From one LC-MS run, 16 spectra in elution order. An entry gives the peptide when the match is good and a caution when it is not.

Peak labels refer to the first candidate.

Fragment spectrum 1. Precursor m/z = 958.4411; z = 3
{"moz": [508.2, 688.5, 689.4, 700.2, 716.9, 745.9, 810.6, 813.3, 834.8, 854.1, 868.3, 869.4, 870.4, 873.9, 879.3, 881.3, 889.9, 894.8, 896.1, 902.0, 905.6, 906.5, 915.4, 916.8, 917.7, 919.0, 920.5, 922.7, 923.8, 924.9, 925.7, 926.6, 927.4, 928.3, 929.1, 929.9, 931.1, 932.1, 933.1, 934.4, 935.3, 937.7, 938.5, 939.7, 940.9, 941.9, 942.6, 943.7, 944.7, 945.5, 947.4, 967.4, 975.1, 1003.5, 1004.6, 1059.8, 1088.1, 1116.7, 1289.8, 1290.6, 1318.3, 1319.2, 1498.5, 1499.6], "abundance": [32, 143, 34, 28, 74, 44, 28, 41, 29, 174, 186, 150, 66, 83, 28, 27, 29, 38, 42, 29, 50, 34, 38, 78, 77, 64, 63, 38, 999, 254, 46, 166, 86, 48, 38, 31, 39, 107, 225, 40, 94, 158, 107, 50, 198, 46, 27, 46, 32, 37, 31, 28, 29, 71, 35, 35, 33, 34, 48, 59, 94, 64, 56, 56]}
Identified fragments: no assignments
Ranked matches: no confident match
Measured neutral mass: 2872.301 Da

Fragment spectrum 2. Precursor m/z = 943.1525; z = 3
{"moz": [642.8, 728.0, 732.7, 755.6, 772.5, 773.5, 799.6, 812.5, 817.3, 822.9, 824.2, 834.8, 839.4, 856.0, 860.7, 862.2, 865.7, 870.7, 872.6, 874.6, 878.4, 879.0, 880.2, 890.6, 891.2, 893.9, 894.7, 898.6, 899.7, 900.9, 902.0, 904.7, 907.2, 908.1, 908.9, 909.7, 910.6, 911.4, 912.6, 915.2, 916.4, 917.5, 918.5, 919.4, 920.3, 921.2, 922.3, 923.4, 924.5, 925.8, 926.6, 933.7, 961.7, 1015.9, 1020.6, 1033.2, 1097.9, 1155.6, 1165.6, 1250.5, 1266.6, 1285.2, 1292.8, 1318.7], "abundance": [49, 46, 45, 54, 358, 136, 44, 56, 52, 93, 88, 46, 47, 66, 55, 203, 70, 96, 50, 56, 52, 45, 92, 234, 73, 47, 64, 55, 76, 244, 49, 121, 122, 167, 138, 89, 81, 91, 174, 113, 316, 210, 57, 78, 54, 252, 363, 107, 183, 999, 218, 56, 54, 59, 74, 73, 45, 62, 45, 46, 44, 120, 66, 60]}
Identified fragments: [(755.6, "b13++"), (772.5, "y13++"), (812.5, "b14++"), (822.9, "y14++"), (862.2, "b22+++"), (904.7, "y15++"), (919.4, "b8"), (920.3, "b8 13C"), (961.7, "y8"), (1020.6, "b9"), (1266.6, "b11-H2O"), (1292.8, "b22++"), (1318.7, "y11")]
Ranked matches: {"FTHLGHILTYTPQNNEFQ(deam)LQLSPK": 0.25, "FTHLGHILTYTPQNNEFQLQ(deam)LSPK": 0.25}
Positional isomers that this scan does not fully resolve.
Measured neutral mass: 2826.436 Da

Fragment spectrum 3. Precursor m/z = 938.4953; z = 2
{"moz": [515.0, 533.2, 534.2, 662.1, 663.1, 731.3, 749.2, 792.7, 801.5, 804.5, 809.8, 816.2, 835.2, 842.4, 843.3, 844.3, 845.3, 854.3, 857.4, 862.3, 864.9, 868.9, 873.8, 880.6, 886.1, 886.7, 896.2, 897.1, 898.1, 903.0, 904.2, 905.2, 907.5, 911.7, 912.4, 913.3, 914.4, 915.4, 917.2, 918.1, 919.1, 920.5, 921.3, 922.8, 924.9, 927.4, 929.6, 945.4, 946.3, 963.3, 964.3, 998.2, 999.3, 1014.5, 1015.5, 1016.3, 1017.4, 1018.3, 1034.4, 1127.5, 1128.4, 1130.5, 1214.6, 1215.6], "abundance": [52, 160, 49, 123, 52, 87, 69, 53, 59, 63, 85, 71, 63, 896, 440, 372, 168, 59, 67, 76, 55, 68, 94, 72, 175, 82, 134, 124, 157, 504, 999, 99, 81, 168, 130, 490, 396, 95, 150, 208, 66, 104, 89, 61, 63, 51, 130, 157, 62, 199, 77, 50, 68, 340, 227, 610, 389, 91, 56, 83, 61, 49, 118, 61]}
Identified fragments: [(533.2, "y5"), (534.2, "y5 13C"), (662.1, "b5"), (663.1, "b5 13C"), (731.3, "b6-H2O"), (749.2, "b6"), (809.8, "y15++"), (842.4, "y8"), (843.3, "y8 13C"), (862.3, "b7"), (913.3, "y9"), (929.6, "precursor-H2O++"), (945.4, "b8-H2O"), (963.3, "b8"), (964.3, "b8 13C"), (1014.5, "y10"), (1015.5, "y10 13C"), (1016.3, "b9-H2O"), (1017.4, "b9-H2O 13C"), (1034.4, "b9"), (1127.5, "y11"), (1128.4, "y11 13C"), (1214.6, "y12"), (1215.6, "y12 13C")]
Ranked matches: {"(cam)-SIQEFSLTAPLVAESAR": 0.65}
Measured neutral mass: 1874.976 Da

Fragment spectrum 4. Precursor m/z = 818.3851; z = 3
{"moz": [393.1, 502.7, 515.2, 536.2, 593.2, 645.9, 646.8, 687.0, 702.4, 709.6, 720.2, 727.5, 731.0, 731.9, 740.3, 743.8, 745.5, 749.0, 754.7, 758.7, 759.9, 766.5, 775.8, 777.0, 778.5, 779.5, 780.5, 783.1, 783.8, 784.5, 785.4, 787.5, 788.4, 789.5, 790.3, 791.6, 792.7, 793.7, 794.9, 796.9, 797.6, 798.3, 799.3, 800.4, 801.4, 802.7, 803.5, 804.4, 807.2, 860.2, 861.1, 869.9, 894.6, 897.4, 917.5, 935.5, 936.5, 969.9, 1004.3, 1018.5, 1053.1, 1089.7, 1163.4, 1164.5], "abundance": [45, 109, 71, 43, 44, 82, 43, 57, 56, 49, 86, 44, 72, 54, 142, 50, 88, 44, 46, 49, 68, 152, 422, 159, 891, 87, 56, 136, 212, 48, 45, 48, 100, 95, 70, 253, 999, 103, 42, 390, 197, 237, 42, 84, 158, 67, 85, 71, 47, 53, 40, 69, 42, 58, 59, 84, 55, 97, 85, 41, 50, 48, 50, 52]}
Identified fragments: [(502.7, "y9++"), (515.2, "b4"), (593.2, "y5"), (645.9, "y12++"), (702.4, "y13++"), (759.9, "y14++"), (869.9, "y16++"), (935.5, "b8"), (936.5, "b8 13C"), (969.9, "y18++"), (1004.3, "y9")]
Ranked matches: {"(cam)-AC(cam)LISLGYDIGNDPQGEAEFAR": 0.35}
Measured neutral mass: 2452.133 Da

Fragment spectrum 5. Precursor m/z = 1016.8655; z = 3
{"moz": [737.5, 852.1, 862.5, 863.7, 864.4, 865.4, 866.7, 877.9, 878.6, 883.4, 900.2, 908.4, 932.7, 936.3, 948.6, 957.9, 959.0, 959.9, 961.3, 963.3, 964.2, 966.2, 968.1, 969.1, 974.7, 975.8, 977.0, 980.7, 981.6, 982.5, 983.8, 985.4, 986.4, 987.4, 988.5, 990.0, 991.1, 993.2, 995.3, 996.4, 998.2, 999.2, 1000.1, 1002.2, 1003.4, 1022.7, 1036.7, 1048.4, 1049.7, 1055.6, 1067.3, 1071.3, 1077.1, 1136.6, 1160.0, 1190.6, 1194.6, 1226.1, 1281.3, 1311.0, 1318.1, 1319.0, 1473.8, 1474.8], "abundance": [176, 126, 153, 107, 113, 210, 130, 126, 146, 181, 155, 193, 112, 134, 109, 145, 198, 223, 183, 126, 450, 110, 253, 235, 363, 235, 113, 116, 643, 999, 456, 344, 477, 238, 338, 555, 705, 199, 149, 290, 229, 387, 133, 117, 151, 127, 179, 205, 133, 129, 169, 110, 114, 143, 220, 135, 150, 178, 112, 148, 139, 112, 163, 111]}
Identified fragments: [(737.5, "y14++"), (864.4, "y7"), (865.4, "b18++"), (982.5, "b11"), (1036.7, "b22++"), (1048.4, "y9"), (1136.6, "b24++"), (1190.6, "y23++"), (1226.1, "y24++"), (1318.1, "y26++"), (1473.8, "y14"), (1474.8, "y14 13C")]
Ranked matches: {"KVADALANAAGHLDDLPGALSALSDLHAH(cam)K": 0.20, "KVADALANAAGHLDDLPGALSALSDLH(cam)AHK": 0.15}
Positional isomers that this scan does not fully resolve.
Measured neutral mass: 3047.575 Da

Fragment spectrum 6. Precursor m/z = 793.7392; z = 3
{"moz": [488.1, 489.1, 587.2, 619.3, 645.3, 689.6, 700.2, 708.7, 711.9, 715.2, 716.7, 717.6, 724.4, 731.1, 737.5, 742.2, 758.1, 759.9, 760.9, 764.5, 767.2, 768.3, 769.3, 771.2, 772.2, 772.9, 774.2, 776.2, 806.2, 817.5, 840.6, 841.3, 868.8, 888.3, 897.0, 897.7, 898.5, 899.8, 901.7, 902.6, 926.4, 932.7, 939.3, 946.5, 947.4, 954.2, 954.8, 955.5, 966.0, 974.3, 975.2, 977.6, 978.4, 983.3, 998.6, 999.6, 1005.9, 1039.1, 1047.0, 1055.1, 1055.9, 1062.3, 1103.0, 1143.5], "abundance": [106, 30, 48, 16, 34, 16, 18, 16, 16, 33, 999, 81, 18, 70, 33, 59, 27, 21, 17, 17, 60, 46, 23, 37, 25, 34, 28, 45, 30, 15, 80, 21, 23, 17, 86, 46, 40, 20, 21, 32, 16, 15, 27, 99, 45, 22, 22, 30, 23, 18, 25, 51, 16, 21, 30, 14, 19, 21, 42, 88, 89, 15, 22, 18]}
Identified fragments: [(488.1, "y4"), (489.1, "y4 13C"), (587.2, "y5"), (645.3, "b11++"), (840.6, "b14++"), (897.0, "b15++"), (946.5, "b16++"), (975.2, "b17++"), (998.6, "y17++"), (1039.1, "b18++"), (1055.1, "y18++"), (1103.0, "b19++")]
Ranked matches: {"(cam)-NVLSLTDRGEFFNELVGQQR": 0.65}
Measured neutral mass: 2378.196 Da

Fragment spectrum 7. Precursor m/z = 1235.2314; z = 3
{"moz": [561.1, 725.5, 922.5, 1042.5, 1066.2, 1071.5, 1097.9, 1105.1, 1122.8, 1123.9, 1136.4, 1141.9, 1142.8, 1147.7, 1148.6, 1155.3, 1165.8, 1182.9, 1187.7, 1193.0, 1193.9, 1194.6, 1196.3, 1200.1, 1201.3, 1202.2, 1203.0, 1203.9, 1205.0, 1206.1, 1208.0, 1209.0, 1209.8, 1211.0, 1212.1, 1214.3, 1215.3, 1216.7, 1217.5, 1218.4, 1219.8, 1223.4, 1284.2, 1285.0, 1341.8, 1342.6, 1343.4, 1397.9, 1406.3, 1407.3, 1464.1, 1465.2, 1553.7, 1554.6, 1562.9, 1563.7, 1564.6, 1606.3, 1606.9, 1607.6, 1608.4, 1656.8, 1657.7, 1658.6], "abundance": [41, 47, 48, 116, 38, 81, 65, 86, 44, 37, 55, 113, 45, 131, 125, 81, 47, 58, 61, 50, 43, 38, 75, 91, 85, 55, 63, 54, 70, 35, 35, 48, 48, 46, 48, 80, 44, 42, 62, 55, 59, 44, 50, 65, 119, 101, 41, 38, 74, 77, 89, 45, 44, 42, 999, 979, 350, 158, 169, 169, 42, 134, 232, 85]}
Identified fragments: [(725.5, "y12++"), (1042.5, "y28+++"), (1105.1, "y30+++"), (1136.4, "b10"), (1147.7, "y31+++"), (1155.3, "y21++"), (1219.8, "y22++"), (1284.2, "y23++"), (1341.8, "y24++"), (1406.3, "y25++"), (1464.1, "y26++ or b27-H2O++"), (1562.9, "y13 or y28++"), (1607.6, "b14-NH3"), (1608.4, "b14-NH3 13C"), (1656.8, "y30++")]
Ranked matches: {"VYQTSPTDEDEEDDESSAAALFTSELLRQEQAK isolated at M+1": 0.90}
Theoretical neutral mass: 3701.6704 Da | Share of listed intensity explained: 34% | Bonds covered: 9 of 32 | Measured neutral mass: 3702.672 Da (M+1 peak)

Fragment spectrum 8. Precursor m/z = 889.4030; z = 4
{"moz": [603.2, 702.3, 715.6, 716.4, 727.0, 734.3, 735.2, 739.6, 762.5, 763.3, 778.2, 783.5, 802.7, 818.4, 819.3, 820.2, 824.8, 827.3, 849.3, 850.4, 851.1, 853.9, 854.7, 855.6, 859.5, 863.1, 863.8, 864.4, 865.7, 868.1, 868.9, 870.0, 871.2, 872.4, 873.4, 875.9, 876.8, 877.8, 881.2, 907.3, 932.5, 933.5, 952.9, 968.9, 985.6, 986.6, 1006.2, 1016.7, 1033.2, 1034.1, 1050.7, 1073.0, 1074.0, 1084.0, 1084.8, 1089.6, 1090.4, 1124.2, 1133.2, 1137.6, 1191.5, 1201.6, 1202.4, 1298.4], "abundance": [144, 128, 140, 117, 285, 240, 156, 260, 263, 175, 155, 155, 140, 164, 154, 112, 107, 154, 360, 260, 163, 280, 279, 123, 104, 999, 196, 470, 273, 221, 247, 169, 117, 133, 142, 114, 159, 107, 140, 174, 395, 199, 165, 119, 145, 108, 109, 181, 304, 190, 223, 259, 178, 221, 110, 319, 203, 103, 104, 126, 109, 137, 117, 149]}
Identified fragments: [(778.2, "y6"), (818.4, "b14++"), (875.9, "b15++"), (907.3, "y7"), (932.5, "b16++"), (1016.7, "b18++"), (1073.0, "b19++"), (1201.6, "b22++")]
Ranked matches: {"(cam)-AHC(cam)LSEVEHDTMPADLPAIAADFVEDQEVC(cam)K": 0.30, "AH(cam)C(cam)LSEVEHDTMPADLPAIAADFVEDQEVC(cam)K": 0.15, "AHC(cam)LSEVEH(cam)DTMPADLPAIAADFVEDQEVC(cam)K": 0.10, "AHC(cam)LSEVEHDTM(cam)PADLPAIAADFVEDQEVC(cam)K": 0.05}
Positional isomers that this scan does not fully resolve.
Measured neutral mass: 3553.583 Da

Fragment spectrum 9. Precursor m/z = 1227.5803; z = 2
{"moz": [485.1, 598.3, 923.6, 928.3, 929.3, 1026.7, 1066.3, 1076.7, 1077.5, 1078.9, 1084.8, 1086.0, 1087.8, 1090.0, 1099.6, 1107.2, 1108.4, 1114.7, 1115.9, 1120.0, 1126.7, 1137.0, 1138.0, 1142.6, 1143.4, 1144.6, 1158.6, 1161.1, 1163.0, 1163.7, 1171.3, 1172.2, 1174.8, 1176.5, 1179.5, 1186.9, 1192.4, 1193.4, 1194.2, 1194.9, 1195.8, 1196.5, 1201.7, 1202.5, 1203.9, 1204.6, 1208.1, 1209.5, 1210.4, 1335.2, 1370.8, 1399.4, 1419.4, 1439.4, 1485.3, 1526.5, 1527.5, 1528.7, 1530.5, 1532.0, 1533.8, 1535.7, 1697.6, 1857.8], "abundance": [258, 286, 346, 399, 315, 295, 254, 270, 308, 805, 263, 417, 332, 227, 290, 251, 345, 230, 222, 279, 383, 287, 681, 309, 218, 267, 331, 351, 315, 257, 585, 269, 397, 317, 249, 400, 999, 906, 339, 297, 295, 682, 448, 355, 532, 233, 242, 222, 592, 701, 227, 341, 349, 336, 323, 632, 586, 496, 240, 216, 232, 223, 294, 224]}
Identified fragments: [(485.1, "b4"), (598.3, "b5"), (928.3, "b8"), (1084.8, "y19++"), (1419.4, "b12"), (1439.4, "y12"), (1526.5, "y13"), (1527.5, "y13 13C")]
Ranked matches: {"(cam)-DLQAIC(cam)GLSC(cam)DELSSM(ox)VLELK": 0.40}
Measured neutral mass: 2453.146 Da

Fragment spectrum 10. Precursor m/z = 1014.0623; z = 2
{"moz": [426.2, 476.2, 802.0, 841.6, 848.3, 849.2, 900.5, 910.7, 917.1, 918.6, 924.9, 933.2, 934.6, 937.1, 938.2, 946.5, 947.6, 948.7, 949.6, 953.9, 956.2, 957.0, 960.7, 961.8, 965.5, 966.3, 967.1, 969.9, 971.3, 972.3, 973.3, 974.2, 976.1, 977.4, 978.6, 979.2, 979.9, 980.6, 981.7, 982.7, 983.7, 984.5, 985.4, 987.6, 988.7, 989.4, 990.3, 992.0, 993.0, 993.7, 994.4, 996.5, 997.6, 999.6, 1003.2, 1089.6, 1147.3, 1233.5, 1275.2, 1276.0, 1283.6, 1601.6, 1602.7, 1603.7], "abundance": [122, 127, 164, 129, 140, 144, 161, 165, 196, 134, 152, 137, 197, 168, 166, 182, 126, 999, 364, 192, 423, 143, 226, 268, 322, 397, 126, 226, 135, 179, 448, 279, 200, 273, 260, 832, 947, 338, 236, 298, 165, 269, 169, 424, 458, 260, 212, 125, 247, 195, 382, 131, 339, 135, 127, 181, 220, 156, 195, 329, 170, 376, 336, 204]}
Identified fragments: no assignments
Ranked matches: unassigned
Measured neutral mass: 2026.110 Da

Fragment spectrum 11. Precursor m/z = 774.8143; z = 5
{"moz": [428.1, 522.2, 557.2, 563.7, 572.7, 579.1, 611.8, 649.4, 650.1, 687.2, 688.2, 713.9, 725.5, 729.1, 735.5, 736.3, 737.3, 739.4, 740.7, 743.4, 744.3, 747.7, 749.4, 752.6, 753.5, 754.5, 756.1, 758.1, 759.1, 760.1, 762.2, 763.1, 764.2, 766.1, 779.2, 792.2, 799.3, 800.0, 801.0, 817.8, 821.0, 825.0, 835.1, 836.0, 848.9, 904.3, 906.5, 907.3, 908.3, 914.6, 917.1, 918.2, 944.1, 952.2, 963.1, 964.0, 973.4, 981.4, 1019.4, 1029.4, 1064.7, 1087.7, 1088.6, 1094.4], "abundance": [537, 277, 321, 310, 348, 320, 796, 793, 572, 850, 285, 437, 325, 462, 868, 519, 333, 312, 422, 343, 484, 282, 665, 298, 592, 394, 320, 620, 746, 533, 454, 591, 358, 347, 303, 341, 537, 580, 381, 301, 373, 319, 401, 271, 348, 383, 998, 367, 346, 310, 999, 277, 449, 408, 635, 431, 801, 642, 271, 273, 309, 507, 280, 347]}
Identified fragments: no assignments
Ranked matches: no peptide assigned
Measured neutral mass: 3869.035 Da

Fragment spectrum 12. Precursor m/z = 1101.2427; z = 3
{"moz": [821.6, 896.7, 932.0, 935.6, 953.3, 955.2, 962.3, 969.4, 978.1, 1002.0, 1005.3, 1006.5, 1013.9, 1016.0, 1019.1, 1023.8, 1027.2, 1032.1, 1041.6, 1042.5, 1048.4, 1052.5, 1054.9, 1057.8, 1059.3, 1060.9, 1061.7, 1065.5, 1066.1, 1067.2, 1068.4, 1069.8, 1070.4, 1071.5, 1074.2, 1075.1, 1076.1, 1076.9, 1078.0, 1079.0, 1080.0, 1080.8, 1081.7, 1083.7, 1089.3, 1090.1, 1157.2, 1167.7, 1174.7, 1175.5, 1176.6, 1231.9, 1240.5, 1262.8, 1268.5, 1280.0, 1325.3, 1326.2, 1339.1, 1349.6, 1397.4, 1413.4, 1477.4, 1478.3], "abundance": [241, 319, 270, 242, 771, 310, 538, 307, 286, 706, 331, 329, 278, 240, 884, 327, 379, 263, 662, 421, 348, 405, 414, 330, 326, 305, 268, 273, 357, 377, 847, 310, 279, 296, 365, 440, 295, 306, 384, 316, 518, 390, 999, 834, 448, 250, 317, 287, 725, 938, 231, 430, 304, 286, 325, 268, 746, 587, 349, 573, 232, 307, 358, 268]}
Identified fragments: [(935.6, "y8-H2O or y25+++"), (953.3, "y8"), (1013.9, "y18++"), (1052.5, "y9"), (1068.4, "b20++"), (1174.7, "b22++"), (1231.9, "b23++")]
Ranked matches: {"SLIPSYIRDSAAAVVVYDITNVNSFQQTTK isolated at M+1": 0.45, "SLIPSYIRDSAAAVVVYDITN(deam)VNSFQQTTK": 0.05}
The extra dalton could be deamidation or an isotope peak.
Measured neutral mass: 3300.706 Da (M+1 peak)

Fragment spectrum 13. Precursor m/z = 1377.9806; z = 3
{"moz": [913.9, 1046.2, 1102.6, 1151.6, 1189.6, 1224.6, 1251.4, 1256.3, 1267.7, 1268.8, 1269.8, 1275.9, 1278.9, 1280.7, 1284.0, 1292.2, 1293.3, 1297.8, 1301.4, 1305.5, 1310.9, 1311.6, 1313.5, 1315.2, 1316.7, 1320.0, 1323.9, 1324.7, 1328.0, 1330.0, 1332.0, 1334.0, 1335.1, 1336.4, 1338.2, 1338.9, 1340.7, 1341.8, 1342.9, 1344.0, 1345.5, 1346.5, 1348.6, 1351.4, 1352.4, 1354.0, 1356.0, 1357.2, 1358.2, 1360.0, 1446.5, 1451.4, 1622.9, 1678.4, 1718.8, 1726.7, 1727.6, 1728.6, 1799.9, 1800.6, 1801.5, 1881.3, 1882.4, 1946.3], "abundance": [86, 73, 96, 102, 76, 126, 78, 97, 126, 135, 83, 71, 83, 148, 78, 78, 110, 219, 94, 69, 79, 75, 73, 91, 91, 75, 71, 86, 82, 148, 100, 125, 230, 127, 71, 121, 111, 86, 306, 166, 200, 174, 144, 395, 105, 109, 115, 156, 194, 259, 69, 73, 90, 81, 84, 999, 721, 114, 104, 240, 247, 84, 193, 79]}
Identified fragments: [(1102.6, "y19++"), (1267.7, "y23++"), (1340.7, "y12-H2O"), (1341.8, "y12-H2O 13C"), (1351.4, "b11-H2O"), (1352.4, "b11-H2O 13C"), (1446.5, "y26++"), (1718.8, "b30-H2O++"), (1726.7, "y31++"), (1799.9, "y32++"), (1881.3, "y33++")]
Ranked matches: {"IQQYFPSNYVEDISAGDAEEMEKQIIEDNPLGSLC(cam)K isolated at M+1": 0.50}
Measured neutral mass: 4130.920 Da (M+1 peak)

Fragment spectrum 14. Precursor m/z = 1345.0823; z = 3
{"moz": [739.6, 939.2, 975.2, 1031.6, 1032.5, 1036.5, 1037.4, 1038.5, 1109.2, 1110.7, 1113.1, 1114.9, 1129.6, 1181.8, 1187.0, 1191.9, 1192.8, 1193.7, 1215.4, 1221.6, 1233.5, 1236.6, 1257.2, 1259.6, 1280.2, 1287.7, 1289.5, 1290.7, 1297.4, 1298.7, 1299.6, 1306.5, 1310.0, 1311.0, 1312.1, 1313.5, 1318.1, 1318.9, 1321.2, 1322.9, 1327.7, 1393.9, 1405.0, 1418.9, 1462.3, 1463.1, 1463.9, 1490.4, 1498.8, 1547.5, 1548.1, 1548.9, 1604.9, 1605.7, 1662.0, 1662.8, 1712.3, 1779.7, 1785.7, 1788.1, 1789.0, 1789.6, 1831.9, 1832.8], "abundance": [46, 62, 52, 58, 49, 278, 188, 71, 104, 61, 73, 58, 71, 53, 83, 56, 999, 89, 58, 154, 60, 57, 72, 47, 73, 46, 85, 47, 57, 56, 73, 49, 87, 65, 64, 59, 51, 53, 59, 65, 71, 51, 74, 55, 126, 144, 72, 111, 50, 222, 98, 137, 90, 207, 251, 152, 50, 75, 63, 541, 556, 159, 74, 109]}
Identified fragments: [(739.6, "y14++"), (1031.6, "y19++"), (1036.5, "y10"), (1037.4, "y10 13C"), (1113.1, "y20++"), (1192.8, "y33+++"), (1221.6, "y34+++"), (1236.6, "y12"), (1289.5, "y23-H2O++"), (1418.9, "y25++"), (1462.3, "y26++"), (1498.8, "b28++"), (1547.5, "b29++ or y28++"), (1548.9, "b16-NH3"), (1604.9, "y29++"), (1788.1, "y33++")]
Ranked matches: {"LGSLSPGVLDGLSQLQELYLQNNDLKSLPPGLLLPTTK isolated at M+1": 0.90}
Theoretical neutral mass: 4031.2194 Da | Share of listed intensity explained: 43% | Bonds covered: 10 of 37 | Measured neutral mass: 4032.225 Da (M+1 peak)

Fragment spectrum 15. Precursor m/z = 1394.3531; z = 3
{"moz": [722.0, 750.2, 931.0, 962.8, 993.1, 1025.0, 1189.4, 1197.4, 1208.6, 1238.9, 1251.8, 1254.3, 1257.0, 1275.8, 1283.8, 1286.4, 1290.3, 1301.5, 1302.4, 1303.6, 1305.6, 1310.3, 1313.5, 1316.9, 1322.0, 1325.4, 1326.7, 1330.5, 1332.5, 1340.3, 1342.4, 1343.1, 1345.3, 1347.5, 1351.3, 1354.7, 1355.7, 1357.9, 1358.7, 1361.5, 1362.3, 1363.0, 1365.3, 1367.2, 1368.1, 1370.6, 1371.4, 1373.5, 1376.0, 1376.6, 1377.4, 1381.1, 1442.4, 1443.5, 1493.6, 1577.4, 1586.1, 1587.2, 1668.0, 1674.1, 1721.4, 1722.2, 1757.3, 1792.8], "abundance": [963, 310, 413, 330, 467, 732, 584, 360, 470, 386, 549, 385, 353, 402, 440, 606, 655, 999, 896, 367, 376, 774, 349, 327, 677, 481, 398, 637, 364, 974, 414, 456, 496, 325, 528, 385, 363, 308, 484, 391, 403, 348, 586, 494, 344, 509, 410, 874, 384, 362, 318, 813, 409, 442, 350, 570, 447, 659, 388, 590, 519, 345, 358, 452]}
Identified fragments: [(1208.6, "y10 or y21++"), (1322.0, "y23++"), (1370.6, "b27++"), (1493.6, "y27++"), (1757.3, "y33++"), (1792.8, "y34++")]
Ranked matches: {"QNLLQAAGN(deam)VGQASGELLQQIGESDTDPHFQDVLM(ox)QLAK": 0.35, "QNLLQAAGNVGQ(deam)ASGELLQQIGESDTDPHFQDVLM(ox)QLAK": 0.10, "QN(deam)LLQAAGNVGQASGELLQQIGESDTDPHFQDVLM(ox)QLAK": 0.10}
Positional isomers that this scan does not fully resolve.
Measured neutral mass: 4180.037 Da

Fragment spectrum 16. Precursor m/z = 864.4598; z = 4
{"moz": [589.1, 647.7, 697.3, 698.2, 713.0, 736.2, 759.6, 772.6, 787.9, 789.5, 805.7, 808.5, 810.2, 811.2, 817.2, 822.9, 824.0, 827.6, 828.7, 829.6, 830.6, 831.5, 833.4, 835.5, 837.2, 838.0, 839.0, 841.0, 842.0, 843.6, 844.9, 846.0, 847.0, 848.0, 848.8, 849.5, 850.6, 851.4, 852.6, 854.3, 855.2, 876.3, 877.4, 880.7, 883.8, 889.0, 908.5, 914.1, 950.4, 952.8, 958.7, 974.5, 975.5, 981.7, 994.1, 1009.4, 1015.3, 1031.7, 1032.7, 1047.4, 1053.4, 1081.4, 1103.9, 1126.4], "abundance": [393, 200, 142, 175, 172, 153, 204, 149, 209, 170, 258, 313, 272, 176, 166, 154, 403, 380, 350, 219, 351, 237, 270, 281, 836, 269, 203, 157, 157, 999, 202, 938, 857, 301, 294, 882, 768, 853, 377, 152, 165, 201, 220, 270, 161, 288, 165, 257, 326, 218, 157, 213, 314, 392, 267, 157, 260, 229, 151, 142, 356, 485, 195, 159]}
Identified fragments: [(589.1, "y5"), (789.5, "y7"), (876.3, "y8"), (889.0, "y17++"), (981.7, "y28+++"), (1031.7, "y19++"), (1081.4, "y20++")]
Ranked matches: {"GVAALTSDPAVQAIVLD(cam)TASDVLDKASSLIEEAK": 0.10, "GVAALTSDPAVQAIVLDTASD(cam)VLDKASSLIEEAK": 0.10, "GVAALTSDPAVQAIVLDTASDVLD(cam)KASSLIEEAK": 0.10, "GVAALTSDPAVQAIVLDTASDVLDK(cam)ASSLIEEAK": 0.05}
Positional isomers that this scan does not fully resolve.
Measured neutral mass: 3453.810 Da

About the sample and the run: enzyme=trypsin. Fragment ions were generated by CID. Fragment m/z values are accurate only to about 0.5.